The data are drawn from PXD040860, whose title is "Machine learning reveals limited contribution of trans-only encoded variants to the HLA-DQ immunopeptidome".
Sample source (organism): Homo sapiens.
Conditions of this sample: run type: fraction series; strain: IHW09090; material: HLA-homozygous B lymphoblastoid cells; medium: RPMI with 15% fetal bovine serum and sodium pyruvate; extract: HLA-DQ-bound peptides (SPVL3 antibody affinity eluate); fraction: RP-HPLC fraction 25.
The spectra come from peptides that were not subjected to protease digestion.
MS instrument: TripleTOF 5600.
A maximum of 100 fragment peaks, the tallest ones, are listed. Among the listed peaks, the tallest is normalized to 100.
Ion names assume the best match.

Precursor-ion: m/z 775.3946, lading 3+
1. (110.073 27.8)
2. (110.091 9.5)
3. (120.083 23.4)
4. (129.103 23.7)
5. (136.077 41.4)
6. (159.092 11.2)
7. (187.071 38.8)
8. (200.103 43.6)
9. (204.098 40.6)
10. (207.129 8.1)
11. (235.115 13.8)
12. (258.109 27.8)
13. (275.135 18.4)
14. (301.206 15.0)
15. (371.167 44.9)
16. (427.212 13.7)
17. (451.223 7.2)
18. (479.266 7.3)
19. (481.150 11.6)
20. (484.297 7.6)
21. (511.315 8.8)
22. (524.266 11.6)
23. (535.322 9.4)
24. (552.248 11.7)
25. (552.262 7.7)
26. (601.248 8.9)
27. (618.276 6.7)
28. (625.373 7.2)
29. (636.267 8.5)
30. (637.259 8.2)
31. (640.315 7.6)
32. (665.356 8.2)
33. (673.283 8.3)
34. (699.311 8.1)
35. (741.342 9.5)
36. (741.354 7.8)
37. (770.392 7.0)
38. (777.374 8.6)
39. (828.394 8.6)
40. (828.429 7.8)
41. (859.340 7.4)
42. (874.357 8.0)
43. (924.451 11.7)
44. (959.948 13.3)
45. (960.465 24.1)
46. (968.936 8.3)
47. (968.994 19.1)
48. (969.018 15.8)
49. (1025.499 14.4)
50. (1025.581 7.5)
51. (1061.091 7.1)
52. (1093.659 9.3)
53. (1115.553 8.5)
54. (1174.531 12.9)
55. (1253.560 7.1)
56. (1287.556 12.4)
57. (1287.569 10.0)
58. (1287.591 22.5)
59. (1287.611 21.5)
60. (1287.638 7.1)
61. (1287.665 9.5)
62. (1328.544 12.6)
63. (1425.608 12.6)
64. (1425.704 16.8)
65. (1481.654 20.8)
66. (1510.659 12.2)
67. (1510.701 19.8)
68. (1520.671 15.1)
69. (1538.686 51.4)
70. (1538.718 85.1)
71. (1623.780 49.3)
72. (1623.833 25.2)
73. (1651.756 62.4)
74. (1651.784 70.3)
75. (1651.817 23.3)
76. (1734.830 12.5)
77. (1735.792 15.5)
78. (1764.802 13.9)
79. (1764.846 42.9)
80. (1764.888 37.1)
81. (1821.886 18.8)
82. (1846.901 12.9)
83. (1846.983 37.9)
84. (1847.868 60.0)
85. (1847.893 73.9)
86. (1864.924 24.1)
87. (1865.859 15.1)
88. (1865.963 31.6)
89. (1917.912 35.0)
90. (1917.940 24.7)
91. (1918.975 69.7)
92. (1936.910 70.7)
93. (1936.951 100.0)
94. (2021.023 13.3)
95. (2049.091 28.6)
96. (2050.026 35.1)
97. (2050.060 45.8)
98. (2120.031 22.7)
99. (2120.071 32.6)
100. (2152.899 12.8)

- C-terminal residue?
  Glycine, written G.

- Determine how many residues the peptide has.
  Its length is 22 residues.

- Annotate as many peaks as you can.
  110.073: imm H
136.077: imm Y
159.092: imm W
187.071: y2-17
204.098: y2
258.109: y3-17
275.135: y3
552.262: PGPHY internal
665.356: b6
741.342: b13^2
828.394: b7
924.451: b17-18^2
959.948: b18-18^2
960.465: b18-18^2 isotope
968.994: b18^2
1025.499: b19^2
1115.553: b9
1287.569: b11
1481.654: b13
1510.701: a14
1520.671: b14-18
1538.686: b14
1623.780: a15
1651.756: b15
1764.846: b16
1847.893: b17-18
1865.859: b17
1918.975: b18-18
1936.951: b18
2050.026: b19

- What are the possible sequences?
  LPGPHYYTWGDHGGIITAIAQG - confident, 99%